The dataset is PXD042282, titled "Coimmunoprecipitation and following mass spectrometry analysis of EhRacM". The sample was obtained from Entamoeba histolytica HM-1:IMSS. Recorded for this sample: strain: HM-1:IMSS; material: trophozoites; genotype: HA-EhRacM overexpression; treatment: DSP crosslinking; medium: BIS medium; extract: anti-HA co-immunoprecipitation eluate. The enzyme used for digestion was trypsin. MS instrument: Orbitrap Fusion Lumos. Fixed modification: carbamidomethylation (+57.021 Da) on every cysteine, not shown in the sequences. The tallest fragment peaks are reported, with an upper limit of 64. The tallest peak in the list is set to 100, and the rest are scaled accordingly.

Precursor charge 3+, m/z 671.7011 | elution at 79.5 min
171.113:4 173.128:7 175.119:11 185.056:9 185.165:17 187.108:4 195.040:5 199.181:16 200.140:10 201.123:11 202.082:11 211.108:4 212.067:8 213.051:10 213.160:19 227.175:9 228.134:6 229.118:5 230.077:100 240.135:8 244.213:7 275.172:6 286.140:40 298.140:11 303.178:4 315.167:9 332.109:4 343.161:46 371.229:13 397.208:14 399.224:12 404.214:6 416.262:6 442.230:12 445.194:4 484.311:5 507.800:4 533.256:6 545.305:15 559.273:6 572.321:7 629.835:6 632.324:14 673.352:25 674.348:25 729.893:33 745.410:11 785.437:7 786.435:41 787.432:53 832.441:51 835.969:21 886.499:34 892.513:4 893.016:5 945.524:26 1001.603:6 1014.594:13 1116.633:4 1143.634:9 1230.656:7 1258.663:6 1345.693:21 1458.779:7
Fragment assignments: 175.119 [y1], 303.178 [y2], 416.262 [y3], 545.305 [y4], 674.348 [y5], 787.432 [y6], 886.499 [y7], 1014.594 [y8], 507.800 [y8++], 1143.634 [y9], 572.321 [y9++], 1258.663 [y10], 629.835 [y10++], 1345.693 [y11], 673.352 [y11++], 1458.779 [y12], 729.893 [y12++], 786.435 [y13++], 835.969 [y14++], 892.513 [y15++], 230.077 [b2], 343.161 [b3], 442.230 [b4], 212.067 [b2-H2O], 213.051 [b2-NH3], 202.082 [a2], 315.167 [a3], 173.128 [internal LS-CO], 185.165 [internal LV-CO], 199.181 [internal IL-CO], 200.140 [internal NL-CO], 201.123 [internal LS], 213.160 [internal LV], 227.175 [internal IL], 228.134 [internal NL], 332.109 [internal SDE], 445.194 [internal LSDE], 893.016 [y15++ isotope]
What it could be:
1) DNLVILSDEKVLEELQR	99%
Theoretical neutral mass: 2012.0790 Da; Precursor mass error: +1.2 ppm; Matched intensity: 69%; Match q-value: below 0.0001; Precursor neutral mass: 2012.081 Da; Residues the ladder does not order: D1-N2
Apparently also in the isolation window: LGDLLSIVEEGAK [z=2] - 171.113 [b2], 275.172 [y3], 286.140 [b3], 399.224 [b4], 404.214 [y4], 533.256 [y5], 632.324 [y6], 745.410 [y7], 832.441 [y8], 945.524 [y9], 1230.656 [y12]